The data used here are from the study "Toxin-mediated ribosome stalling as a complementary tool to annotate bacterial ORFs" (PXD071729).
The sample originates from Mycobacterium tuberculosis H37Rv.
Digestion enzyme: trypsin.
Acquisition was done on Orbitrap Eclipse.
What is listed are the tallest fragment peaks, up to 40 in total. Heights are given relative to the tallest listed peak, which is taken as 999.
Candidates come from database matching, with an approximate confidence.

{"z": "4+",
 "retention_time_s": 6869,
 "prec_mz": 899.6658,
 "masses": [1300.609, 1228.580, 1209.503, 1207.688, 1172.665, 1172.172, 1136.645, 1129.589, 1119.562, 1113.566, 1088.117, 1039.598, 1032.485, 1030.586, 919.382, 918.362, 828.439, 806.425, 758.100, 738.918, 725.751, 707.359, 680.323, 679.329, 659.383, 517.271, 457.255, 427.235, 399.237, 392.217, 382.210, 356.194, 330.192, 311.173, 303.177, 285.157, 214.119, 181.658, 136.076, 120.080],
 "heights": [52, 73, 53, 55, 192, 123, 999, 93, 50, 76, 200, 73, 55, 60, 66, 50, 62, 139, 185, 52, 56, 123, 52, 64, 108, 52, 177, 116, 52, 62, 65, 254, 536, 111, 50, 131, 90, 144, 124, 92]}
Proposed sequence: LDDSDAATEYQVGQELTAEIFADGSYVDVTGTSK
Posterior probability: 0.60
Measured neutral mass: 3594.634 Da
What each peak is: 806.425 y8; 136.076 Imm-Y; 707.359 y7; 120.080 Imm-F; 1228.580 y12; 392.217 y4; 1209.503 b11; 918.362 b9